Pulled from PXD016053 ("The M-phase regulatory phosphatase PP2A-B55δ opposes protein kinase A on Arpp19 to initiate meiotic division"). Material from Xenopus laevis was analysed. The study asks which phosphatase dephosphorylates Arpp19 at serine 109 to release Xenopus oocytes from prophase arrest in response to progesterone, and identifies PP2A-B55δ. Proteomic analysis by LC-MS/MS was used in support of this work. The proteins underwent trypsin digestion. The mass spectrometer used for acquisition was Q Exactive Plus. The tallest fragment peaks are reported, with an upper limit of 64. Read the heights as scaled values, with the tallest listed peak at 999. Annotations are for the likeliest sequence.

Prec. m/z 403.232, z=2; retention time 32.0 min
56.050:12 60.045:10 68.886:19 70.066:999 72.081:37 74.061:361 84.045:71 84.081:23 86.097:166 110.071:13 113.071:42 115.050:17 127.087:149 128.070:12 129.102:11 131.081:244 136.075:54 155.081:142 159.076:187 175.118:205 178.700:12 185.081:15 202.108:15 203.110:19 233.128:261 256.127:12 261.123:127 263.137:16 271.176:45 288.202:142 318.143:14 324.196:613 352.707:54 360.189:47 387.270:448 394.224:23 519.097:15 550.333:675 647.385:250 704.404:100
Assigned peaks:
175.118 y1+ +R
288.202 y2+ +I
387.270 y3+ +V
550.333 y4+ +Y
647.385 y5+ +P
324.196 y5++
704.404 y6+ +G
352.707 y6++
159.076 b2+ +TG
256.127 b3+ +P
271.176 y2-NH3+
74.061 a1+
131.081 a2+
394.224 p-H2O++
127.087 internal GP-CO
155.081 internal GP
233.128 internal PY-CO
261.123 internal PY
263.137 internal YV
318.143 internal GPY
360.189 internal PYV
70.066 immonium P
72.081 immonium V
86.097 immonium L/I
136.075 immonium Y
Rank 1: TGPYVIR [99%]
Chemical formula: C37H60N10O10
Explained intensity: 95%
Backbone bonds with an ion: 6 of 6
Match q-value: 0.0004
Measured neutral mass: 804.449 Da